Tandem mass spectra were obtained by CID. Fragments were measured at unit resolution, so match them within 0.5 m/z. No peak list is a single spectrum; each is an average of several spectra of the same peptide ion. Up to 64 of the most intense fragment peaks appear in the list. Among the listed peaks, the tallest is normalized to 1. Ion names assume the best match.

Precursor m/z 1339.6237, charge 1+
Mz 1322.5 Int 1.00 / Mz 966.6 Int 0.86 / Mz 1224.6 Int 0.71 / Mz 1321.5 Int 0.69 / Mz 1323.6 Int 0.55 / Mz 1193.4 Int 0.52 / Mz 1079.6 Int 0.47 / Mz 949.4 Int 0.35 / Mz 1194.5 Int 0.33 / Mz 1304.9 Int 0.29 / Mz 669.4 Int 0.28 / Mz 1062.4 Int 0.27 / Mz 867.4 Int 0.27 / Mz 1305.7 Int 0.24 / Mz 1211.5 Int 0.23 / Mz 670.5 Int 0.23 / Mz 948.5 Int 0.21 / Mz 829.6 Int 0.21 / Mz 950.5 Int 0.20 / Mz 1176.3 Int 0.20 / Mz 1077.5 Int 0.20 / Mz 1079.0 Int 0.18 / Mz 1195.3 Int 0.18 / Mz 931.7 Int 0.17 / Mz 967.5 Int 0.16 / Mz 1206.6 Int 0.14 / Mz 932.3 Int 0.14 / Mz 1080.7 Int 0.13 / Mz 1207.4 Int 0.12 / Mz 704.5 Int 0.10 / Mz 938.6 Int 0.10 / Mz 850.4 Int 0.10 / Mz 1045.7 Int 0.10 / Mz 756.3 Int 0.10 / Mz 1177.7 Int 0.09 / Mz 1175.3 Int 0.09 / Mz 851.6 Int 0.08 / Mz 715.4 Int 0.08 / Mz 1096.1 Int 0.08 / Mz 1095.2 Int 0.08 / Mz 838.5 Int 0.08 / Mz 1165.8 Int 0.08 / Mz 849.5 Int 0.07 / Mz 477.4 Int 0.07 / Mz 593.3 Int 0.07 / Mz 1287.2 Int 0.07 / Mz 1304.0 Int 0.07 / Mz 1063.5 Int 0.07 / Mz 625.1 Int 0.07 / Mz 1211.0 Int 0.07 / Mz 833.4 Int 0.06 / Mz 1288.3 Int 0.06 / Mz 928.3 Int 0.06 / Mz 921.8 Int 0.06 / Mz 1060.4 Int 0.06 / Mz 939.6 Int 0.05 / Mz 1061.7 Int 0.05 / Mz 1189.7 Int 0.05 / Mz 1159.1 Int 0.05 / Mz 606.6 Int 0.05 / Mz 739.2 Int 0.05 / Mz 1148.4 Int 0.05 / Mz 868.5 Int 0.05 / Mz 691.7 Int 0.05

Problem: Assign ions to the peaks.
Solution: 715.4 y6; 829.6 y7; 867.4 b7; 868.5 b7 isotope; 938.6 a8; 948.5 b8-H2O; 949.4 b8-NH3 or y8-NH3; 966.6 y8; 967.5 y8 isotope; 1077.5 y9-H2O; 1079.6 b9; 1080.7 b9 isotope; 1193.4 b10; 1194.5 b10 isotope; 1206.6 y10-H2O; 1207.4 y10-H2O isotope; 1224.6 y10; 1321.5 prec-H2O

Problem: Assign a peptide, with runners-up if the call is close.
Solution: DEEHNNQVLNK
Confidence: firm, 99%
Other candidates: none

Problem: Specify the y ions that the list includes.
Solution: y6, y7, y8 and y10.

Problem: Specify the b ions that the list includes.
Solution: b7, b9 and b10.

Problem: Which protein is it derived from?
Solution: Malate synthase A (aceB, P08997), residues 338 to 348.

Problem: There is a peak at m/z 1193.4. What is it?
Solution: m/z: 1193.4 | Ion: b10 | Description: the first 10 residues (DEEHNNQVLN), charge 1+